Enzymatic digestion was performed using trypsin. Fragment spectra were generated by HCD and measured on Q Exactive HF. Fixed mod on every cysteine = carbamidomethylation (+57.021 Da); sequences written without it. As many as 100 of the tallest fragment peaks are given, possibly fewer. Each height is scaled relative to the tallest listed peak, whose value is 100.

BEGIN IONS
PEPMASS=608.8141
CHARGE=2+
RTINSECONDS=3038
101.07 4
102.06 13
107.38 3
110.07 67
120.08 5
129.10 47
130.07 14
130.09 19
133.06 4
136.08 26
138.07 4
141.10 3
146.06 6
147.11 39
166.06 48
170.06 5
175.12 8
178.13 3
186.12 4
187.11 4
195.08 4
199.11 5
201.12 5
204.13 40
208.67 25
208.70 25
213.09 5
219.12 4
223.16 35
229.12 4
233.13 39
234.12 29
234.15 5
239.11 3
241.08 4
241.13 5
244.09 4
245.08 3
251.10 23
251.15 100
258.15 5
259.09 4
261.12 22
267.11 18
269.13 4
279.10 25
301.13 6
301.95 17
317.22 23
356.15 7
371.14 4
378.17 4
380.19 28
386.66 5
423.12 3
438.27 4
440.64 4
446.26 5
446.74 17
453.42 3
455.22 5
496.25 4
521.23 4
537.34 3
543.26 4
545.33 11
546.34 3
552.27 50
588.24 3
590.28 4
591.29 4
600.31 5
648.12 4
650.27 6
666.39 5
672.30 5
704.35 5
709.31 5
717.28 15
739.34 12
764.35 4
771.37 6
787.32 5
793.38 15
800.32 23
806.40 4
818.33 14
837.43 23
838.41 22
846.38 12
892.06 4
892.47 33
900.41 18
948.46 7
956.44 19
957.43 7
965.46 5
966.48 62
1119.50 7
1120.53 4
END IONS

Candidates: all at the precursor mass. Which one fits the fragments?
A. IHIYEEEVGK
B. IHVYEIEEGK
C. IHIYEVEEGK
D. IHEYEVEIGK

Choose D, IHEYEVEIGK. Matched b and y ions by option: 5 for A, 6 for B, 5 for C and 14 for D.

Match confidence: 99%
What each peak is:
mz,ion
147.11,y1
204.13,y2
317.22,y3
446.26,y4
545.33,y5
837.43,y7
966.48,y8
552.27,y9^2
251.15,b2
380.19,b3
543.26,b4
672.30,b5
771.37,b6
900.41,b7
129.10,y1-H2O
130.09,y1-NH3
186.12,y2-H2O
187.11,y2-NH3
948.46,y8-H2O
223.16,a2
600.31,p-NH3^2
201.12,EV-CO internal
229.12,EV internal
267.11,HE internal
521.23,EYEV internal
102.06,immonium E
110.07,immonium H
136.08,immonium Y